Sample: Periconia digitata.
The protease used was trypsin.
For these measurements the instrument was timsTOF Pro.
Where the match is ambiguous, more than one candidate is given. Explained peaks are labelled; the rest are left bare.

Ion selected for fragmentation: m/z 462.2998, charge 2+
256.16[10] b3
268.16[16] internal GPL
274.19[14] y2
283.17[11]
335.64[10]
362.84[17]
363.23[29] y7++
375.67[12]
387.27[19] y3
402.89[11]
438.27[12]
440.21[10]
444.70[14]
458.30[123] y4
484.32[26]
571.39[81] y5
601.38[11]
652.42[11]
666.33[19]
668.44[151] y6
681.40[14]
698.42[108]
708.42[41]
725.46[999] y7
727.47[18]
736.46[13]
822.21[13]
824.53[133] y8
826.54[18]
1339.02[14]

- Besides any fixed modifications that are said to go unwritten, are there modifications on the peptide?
  No, none.

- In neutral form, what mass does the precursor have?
  922.585 Da. Working: subtract the proton mass 1.00728 from the m/z, then multiply by 2.

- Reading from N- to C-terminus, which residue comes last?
  Residue: arginine (R).

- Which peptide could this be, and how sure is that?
  - VVGPLALVR (prob. 99%)

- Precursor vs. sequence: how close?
  The calculated m/z is 462.3055, so the error is -12.3 ppm.

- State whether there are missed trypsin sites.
  None present.

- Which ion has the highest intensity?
  m/z 725.46 is y7: the last 7 residues (GPLALVR), charge 1+.